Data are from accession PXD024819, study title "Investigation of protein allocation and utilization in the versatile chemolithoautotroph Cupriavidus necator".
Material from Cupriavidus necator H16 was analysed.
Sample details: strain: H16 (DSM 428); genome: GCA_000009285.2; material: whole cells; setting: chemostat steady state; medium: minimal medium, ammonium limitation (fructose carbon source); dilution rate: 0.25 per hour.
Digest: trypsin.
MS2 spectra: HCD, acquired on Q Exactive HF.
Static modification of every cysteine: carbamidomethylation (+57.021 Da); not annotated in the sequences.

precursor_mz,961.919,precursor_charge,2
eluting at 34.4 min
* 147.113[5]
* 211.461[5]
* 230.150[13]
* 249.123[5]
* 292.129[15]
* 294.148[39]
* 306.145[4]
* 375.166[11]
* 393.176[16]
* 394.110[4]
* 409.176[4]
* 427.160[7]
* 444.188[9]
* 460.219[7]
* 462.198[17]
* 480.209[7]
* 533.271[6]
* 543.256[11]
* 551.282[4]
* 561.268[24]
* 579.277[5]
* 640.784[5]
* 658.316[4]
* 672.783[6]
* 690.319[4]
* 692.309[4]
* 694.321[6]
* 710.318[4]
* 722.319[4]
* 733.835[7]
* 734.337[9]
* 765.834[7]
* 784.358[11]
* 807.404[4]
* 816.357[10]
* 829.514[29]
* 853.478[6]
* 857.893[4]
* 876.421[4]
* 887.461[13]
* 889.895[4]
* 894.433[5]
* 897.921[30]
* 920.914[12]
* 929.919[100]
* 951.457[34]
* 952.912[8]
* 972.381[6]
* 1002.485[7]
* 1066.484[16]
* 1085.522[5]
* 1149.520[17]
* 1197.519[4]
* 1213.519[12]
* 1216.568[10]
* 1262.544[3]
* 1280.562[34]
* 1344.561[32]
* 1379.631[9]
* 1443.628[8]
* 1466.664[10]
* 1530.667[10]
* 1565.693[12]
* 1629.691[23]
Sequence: SGFTSVMM[Oxidation]DGSLREDM[Oxidation]K
Confidence: 99%
Neutral mass: 1921.823 Da
Residues whose order the peaks leave open: S1-G2, R13-E14
Fragment ions:
147.113: y(1)
230.150: y(2)-CH4SO
249.123: internal FT
292.129: b(3)
294.148: y(2)
306.145: internal GFT
375.166: b(4)-H2O
393.176: b(4)
394.110: internal MM[Oxidation]D
409.176: y(3)
462.198: b(5)-H2O
480.209: b(5)
551.282: a(6)
561.268: b(6)-H2O
579.277: b(6)
640.784: y(11)-CH4SO^2
672.783: y(11)^2
690.319: y(12)-CH4SO^2
692.309: b(7)-H2O
694.321: y(5)
710.318: b(7)
722.319: y(12)^2
733.835: y(13)-CH4SO^2
734.337: y(13)-CH4SO^2 13C
765.834: y(13)^2
784.358: y(14)-CH4SO^2
807.404: y(6)
816.357: y(14)^2
857.893: y(15)-CH4SO^2
876.421: y(7)-H2O
887.461: y(8)-CH4SO
889.895: y(15)^2
894.433: y(7)
929.919: parent-CH4SO^2
951.457: y(8)
952.912: parent-H2O^2
972.381: b(9)
1002.485: y(9)-CH4SO
1066.484: y(9)
1149.520: y(10)-CH4SO
1213.519: y(10)
1280.562: y(11)-CH4SO
1344.561: y(11)
1379.631: y(12)-CH4SO
1443.628: y(12)
1466.664: y(13)-CH4SO
1530.667: y(13)
1565.693: b(15)-CH4SO
1629.691: b(15)